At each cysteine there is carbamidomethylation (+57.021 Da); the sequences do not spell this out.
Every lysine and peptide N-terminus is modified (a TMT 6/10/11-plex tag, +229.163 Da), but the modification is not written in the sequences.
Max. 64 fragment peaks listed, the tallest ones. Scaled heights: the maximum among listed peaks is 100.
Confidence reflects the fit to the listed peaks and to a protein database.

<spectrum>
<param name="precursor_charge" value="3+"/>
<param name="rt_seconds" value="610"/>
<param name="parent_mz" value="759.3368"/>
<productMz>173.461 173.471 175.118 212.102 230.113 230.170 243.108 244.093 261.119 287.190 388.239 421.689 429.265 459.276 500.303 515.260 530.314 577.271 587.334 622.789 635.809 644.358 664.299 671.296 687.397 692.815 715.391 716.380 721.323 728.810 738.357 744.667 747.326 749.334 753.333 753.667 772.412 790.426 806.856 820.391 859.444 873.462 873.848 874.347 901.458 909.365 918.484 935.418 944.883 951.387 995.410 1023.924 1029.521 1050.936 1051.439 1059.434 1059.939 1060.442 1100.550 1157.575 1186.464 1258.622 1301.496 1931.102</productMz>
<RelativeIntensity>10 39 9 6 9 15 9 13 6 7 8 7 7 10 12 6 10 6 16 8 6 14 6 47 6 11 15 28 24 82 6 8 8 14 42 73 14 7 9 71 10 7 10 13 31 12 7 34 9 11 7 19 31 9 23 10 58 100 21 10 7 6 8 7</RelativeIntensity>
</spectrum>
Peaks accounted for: precursor-NH3+++ 753.667, y10 820.391, precursor-H2O+++ 753.333, y11 935.418, y9 721.323, b5 587.334, b7 715.391, intact tag 230.170, b8 772.412, b6 644.358, y22++ M+1 874.347, y23++ 909.365, b4 530.314, y22++ 873.848, b3 459.276, b9 859.444, y1 175.118, GGAG internal 243.108, y24++ 944.883, b2 388.239, y25++ 995.410, y14 1186.464, b1 287.190, y7 577.271, a7 687.397, y8 664.299
Proposed peptide: GTAAGGAGSSGSGGDDVGSGGSSGGR with a sodium ion in place of a proton (+21.982 Da) (unlocalised)
ID confidence: 0.90
Protein: Lon protease homolog, mitochondrial (PIM1, G0S8D7)
Protein positions: 136-161
Organism: Chaetomium thermophilum

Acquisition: Sampled organism(s): Thermochaetoides thermophila. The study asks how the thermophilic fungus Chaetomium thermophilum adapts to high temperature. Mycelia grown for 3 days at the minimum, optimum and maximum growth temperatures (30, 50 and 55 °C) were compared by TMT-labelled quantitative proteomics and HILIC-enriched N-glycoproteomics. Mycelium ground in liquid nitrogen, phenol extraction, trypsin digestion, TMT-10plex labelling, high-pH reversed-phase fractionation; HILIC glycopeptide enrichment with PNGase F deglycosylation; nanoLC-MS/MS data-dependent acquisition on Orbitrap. The sample: strain: CGMCC 3.17990; material: mycelium; medium: CCM medium; time: 3 days growth; temperature: 30, 50 and 55 °C mixed in one TMT set; fraction: 1. Protease used: trypsin. Data were collected with HCD fragmentation on Q Exactive Plus.